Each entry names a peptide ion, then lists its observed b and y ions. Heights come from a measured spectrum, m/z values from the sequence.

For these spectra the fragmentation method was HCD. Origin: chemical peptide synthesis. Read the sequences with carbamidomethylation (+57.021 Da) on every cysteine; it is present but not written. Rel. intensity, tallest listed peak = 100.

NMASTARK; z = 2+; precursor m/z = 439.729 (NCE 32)
peak 147.113 I=8 "y1"
peak 246.091 I=25 "b2"
peak 281.669 I=2 "y5^2"
peak 317.128 I=11 "b3"
peak 317.188 I=5 "y6^2"
peak 374.251 I=4 "y3"
peak 382.708 I=8 "y7^2"
peak 475.299 I=9 "y4"
peak 562.331 I=48 "y5"
peak 633.368 I=100 "y6"
peak 764.408 I=5 "y7"

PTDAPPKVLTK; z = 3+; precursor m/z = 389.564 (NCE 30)
peak 147.113 I=55 "y1"
peak 199.108 I=18 "b2"
peak 248.160 I=43 "y2"
peak 314.135 I=38 "b3"
peak 343.234 I=17 "y6^2"
peak 354.190 I=3 "b7^2"
peak 361.245 I=29 "y3"
peak 385.172 I=86 "b4"
peak 391.760 I=100 "y7^2"
peak 403.724 I=3 "b8^2"
peak 427.279 I=28 "y8^2"
peak 460.313 I=39 "y4"
peak 482.225 I=35 "b5"
peak 484.792 I=5 "y9^2"
peak 535.316 I=22 "y10^2"
peak 579.277 I=3 "b6"
peak 588.408 I=16 "y5"
peak 685.461 I=82 "y6"
peak 782.513 I=62 "y7"
peak 853.551 I=15 "y8"

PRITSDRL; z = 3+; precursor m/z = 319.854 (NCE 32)
peak 127.584 I=4 "b2^2"
peak 132.102 I=2 "y1"
peak 254.161 I=100 "b2"
peak 288.203 I=26 "y2"
peak 367.245 I=8 "b3"
peak 403.230 I=18 "y3"
peak 430.751 I=9 "y7^2"
peak 468.293 I=3 "b4"
peak 490.262 I=49 "y4"
peak 591.310 I=17 "y5"
peak 704.394 I=3 "y6"

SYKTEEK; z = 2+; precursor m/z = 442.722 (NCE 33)
peak 147.113 I=49 "y1"
peak 251.103 I=9 "b2"
peak 276.155 I=35 "y2"
peak 317.674 I=11 "y5^2"
peak 379.198 I=3 "b3"
peak 399.206 I=13 "y6^2"
peak 405.198 I=12 "y3"
peak 480.245 I=6 "b4"
peak 506.246 I=85 "y4"
peak 609.288 I=8 "b5"
peak 634.341 I=100 "y5"
peak 738.330 I=5 "b6"
peak 797.404 I=10 "y6"

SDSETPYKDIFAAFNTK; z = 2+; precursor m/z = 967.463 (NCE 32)
peak 147.113 I=51 "y1"
peak 203.066 I=49 "b2"
peak 248.160 I=79 "y2"
peak 290.098 I=33 "b3"
peak 362.203 I=92 "y3"
peak 419.141 I=33 "b4"
peak 509.272 I=72 "y4"
peak 520.189 I=28 "b5"
peak 577.814 I=21 "y10^2"
peak 580.309 I=51 "y5"
peak 617.241 I=15 "b6"
peak 651.346 I=59 "y6"
peak 659.346 I=8 "y11^2"
peak 677.812 I=13 "b12^2"
peak 707.872 I=77 "y12^2"
peak 758.396 I=36 "y13^2"
peak 780.305 I=15 "b7"
peak 798.414 I=51 "y7"
peak 866.433 I=41 "y15^2"
peak 911.499 I=31 "y8"
peak 1023.427 I=26 "b9"
peak 1026.526 I=49 "y9"
peak 1136.511 I=18 "b10"
peak 1154.620 I=38 "y10"
peak 1283.579 I=15 "b11"
peak 1317.684 I=21 "y11"
peak 1354.616 I=15 "b12"
peak 1414.737 I=100 "y12"
peak 1425.653 I=23 "b13"
peak 1515.784 I=8 "y13"

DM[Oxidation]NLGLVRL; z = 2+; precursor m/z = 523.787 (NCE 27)
peak 132.102 I=2 "y1"
peak 263.070 I=35 "b2"
peak 288.203 I=19 "y2"
peak 377.113 I=35 "b3"
peak 387.271 I=17 "y3"
peak 458.239 I=8 "b8^2"
peak 466.273 I=3 "y8^2"
peak 490.197 I=18 "b4"
peak 500.355 I=10 "y4"
peak 547.218 I=2 "b5"
peak 557.377 I=100 "y5"
peak 660.302 I=2 "b6"
peak 670.461 I=18 "y6"
peak 759.371 I=2 "b7"
peak 784.504 I=45 "y7"

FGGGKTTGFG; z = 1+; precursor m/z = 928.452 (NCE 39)
peak 205.097 I=100 "b2"
peak 223.108 I=26 "y2"
peak 262.119 I=74 "b3"
peak 280.129 I=8 "y3"
peak 319.140 I=61 "b4"
peak 447.235 I=57 "b5"
peak 548.283 I=57 "b6"
peak 610.320 I=11 "y6"
peak 649.330 I=11 "b7"
peak 706.352 I=10 "b8"

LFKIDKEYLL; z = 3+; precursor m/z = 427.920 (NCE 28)
peak 132.102 I=100 "y1"
peak 245.186 I=13 "y2"
peak 261.160 I=17 "b2"
peak 389.255 I=11 "b3"
peak 437.755 I=7 "b7^2"
peak 502.339 I=11 "b4"
peak 511.300 I=17 "y8^2"
peak 519.287 I=33 "b8^2"
peak 575.829 I=5 "b9^2"
peak 584.834 I=32 "y9^2"
peak 617.366 I=11 "b5"
peak 665.387 I=5 "y5"
peak 745.461 I=6 "b6"
peak 780.414 I=14 "y6"
peak 874.503 I=13 "b7"
peak 893.498 I=35 "y7"
peak 1021.593 I=3 "y8"
peak 1037.567 I=30 "b8"

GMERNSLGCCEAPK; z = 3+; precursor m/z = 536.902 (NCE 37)
peak 147.113 I=21 "y1"
peak 189.069 I=7 "b2"
peak 244.166 I=100 "y2"
peak 302.642 I=2 "y5^2"
peak 315.203 I=33 "y3"
peak 318.112 I=1 "b3"
peak 338.148 I=6 "b6^2"
peak 382.657 I=6 "y6^2"
peak 444.245 I=11 "y4"
peak 474.213 I=11 "b4"
peak 588.256 I=14 "b5"
peak 604.276 I=35 "y5"
peak 646.298 I=5 "y11^2"
peak 675.288 I=59 "b6"
peak 710.819 I=13 "y12^2"
peak 764.307 I=15 "y6"
peak 788.372 I=10 "b7"
peak 821.328 I=69 "y7"
peak 845.393 I=12 "b8"
peak 934.412 I=2 "y8"
peak 1005.424 I=2 "b9"

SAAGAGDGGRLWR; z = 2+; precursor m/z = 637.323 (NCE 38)
peak 159.076 I=48 "b2"
peak 175.119 I=36 "y1"
peak 230.114 I=10 "b3"
peak 287.135 I=13 "b4"
peak 358.172 I=2 "b5"
peak 361.198 I=10 "y2"
peak 372.717 I=100 "y6^2"
peak 430.230 I=1 "y7^2"
peak 458.741 I=3 "y8^2"
peak 474.282 I=11 "y3"
peak 494.260 I=5 "y9^2"
peak 522.770 I=10 "y10^2"
peak 558.289 I=19 "y11^2"
peak 593.807 I=7 "y12^2"
peak 744.426 I=9 "y6"
peak 800.365 I=7 "b10"
peak 913.449 I=5 "b11"
peak 916.475 I=3 "y8"
peak 1044.533 I=3 "y10"
peak 1099.528 I=10 "b12"

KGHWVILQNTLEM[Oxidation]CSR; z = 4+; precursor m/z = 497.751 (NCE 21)
peak 262.151 I=4 "y2"
peak 285.112 I=5 "y4^2"
peak 304.669 I=4 "b5^2"
peak 321.524 I=3 "b8^3"
peak 323.183 I=1 "b3"
peak 349.633 I=8 "y5^2"
peak 359.538 I=3 "b9^3"
peak 361.211 I=3 "b6^2"
peak 393.221 I=31 "b10^3"
peak 406.175 I=9 "y6^2"
peak 417.753 I=7 "b7^2"
peak 422.182 I=13 "y3"
peak 456.699 I=2 "y7^2"
peak 481.782 I=22 "b8^2"
peak 509.262 I=1 "b4"
peak 538.804 I=43 "b9^2"
peak 569.217 I=34 "y4"
peak 589.327 I=72 "b10^2"
peak 608.330 I=4 "b5"
peak 645.870 I=10 "b11^2"
peak 698.260 I=100 "y5"
peak 710.391 I=6 "b12^2"
peak 721.414 I=4 "b6"
peak 811.344 I=29 "y6"
peak 834.498 I=2 "b7"
peak 912.391 I=1 "y7"
peak 962.557 I=1 "b8"

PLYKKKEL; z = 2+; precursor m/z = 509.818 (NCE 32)
peak 132.102 I=8 "y1"
peak 211.144 I=65 "b2"
peak 374.207 I=7 "b3"
peak 379.750 I=15 "b6^2"
peak 389.239 I=20 "y3"
peak 404.750 I=15 "y6^2"
peak 444.271 I=31 "b7^2"
peak 461.292 I=25 "y7^2"
peak 517.334 I=38 "y4"
peak 645.429 I=23 "y5"
peak 758.492 I=6 "b6"
peak 808.493 I=100 "y6"
peak 921.577 I=39 "y7"

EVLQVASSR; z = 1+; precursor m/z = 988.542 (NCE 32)
peak 175.119 I=79 "y1"
peak 229.118 I=47 "b2"
peak 342.202 I=37 "b3"
peak 349.183 I=16 "y3"
peak 420.220 I=18 "y4"
peak 470.261 I=100 "b4"
peak 569.329 I=59 "b5"
peak 640.366 I=27 "b6"
peak 859.500 I=39 "y8"

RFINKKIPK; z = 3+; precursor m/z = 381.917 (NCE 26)
peak 147.113 I=64 "y1"
peak 244.166 I=93 "y2"
peak 304.177 I=37 "b2"
peak 357.250 I=31 "y3"
peak 394.250 I=55 "b6^2"
peak 417.261 I=43 "b3"
peak 450.793 I=100 "b7^2"
peak 485.345 I=27 "y4"
peak 499.319 I=28 "b8^2"
peak 531.304 I=36 "b4"
peak 659.399 I=52 "b5"